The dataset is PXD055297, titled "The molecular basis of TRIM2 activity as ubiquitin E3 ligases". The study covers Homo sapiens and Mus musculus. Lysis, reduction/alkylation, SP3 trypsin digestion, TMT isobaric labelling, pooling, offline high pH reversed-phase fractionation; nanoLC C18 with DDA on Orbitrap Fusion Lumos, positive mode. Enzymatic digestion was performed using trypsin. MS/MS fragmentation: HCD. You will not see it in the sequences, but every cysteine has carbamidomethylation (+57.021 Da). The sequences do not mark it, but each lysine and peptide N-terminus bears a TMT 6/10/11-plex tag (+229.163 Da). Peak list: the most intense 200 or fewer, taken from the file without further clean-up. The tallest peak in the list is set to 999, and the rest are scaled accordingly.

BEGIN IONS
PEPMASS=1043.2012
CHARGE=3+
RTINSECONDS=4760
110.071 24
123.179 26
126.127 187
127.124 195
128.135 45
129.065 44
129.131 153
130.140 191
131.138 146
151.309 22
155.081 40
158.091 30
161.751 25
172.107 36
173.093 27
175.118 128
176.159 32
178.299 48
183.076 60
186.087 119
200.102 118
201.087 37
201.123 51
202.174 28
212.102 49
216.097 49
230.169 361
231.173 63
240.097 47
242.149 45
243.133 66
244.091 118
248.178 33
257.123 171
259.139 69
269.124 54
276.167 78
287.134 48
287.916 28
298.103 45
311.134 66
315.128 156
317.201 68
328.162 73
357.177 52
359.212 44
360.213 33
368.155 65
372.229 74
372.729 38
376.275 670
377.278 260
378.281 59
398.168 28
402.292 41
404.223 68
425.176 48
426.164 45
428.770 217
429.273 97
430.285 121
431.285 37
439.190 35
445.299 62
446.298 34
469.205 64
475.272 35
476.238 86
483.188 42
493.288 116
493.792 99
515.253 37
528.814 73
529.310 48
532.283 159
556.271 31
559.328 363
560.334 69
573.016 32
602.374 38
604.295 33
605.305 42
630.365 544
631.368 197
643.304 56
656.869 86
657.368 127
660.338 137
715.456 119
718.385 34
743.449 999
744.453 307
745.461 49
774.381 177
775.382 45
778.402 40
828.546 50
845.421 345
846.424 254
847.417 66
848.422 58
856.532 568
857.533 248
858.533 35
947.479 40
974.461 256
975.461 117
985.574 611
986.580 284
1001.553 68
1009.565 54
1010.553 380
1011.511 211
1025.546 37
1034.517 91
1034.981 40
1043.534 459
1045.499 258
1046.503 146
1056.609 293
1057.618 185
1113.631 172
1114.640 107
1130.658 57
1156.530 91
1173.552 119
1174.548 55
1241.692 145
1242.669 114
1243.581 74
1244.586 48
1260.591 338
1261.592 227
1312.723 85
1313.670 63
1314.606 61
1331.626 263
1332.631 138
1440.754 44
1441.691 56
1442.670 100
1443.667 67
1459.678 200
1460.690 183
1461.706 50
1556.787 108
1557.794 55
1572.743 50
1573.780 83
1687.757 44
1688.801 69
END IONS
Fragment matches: 175.118 (y1 +R), 276.167 (y2 +T), 404.223 (y3 +Q), 532.283 (y4 +Q), 660.338 (y5 +Q), 774.381 (y6 +N), 845.421 (y7 +A), 974.461 (y8 +E), 1045.499 (y9 +A), 1173.552 (y10 +Q), 1260.591 (y11 +S), 1331.626 (y12 +A), 1459.678 (y13 +Q), 317.201 (b1 +S), 430.285 (b2 +I), 559.328 (b3 +E), 630.365 (b4 +A), 743.449 (b5 +L), 856.532 (b6 +L), 985.574 (b7 +E), 1056.609 (b8 +A), 1113.631 (b9 +G), 1241.692 (b10 +Q), 1312.723 (b11 +A), 158.091 (y1-NH3), 259.139 (y2-NH3), 515.253 (y4-NH3), 1156.530 (y10-NH3), 1314.606 (y12-NH3), 1442.670 (y13-NH3), 402.292 (a2), 715.456 (a5), 129.065 (internal AG), 172.107 (internal QA-CO), 173.093 (internal EA-CO), 183.076 (internal EA-H2O), 186.087 (internal GQ), 200.102 (internal QA), 201.087 (internal EA), 216.097 (internal SQ), 242.149 (internal IQ), 243.133 (internal IE), 244.091 (internal QD), 257.123 (internal QQ), 269.124 (internal QAS-H2O), 287.134 (internal QAS), 315.128 (internal AQD), 328.162 (internal QAQ), 357.177 (internal QDI), 230.169 (tag ion), 126.127 (reporter), 127.124 (reporter), 128.135 (reporter), 129.131 (reporter), 130.140 (reporter), 131.138 (reporter), 231.173 (tag ion 13C), 431.285 (b2 13C), 560.334 (b3 13C), 631.368 (b4 13C), 744.453 (b5 13C), 745.461 (b5 13C2), 775.382 (y6 13C), 846.424 (y7 13C), 857.533 (b6 13C), 858.533 (b6 13C2), 975.461 (y8 13C), 986.580 (b7 13C), 1046.503 (y9 13C), 1057.618 (b8 13C), 1114.640 (b9 13C), 1174.548 (y10 13C), 1261.592 (y11 13C), 1332.631 (y12 13C), 1443.667 (y13-NH3 13C), 1460.690 (y13 13C), 1461.706 (y13 13C2)
Suggested sequence: SIEALLEAGQAQDIQASQAEANQQQTR (prob. 99%)
Elemental formula: C126[13C]4H216N39[15N]O49
Theoretical neutral mass: 3126.5744 Da
Precursor mass error: +2.3 ppm
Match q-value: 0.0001
Species: Mus musculus
Observed mass: 3126.582 Da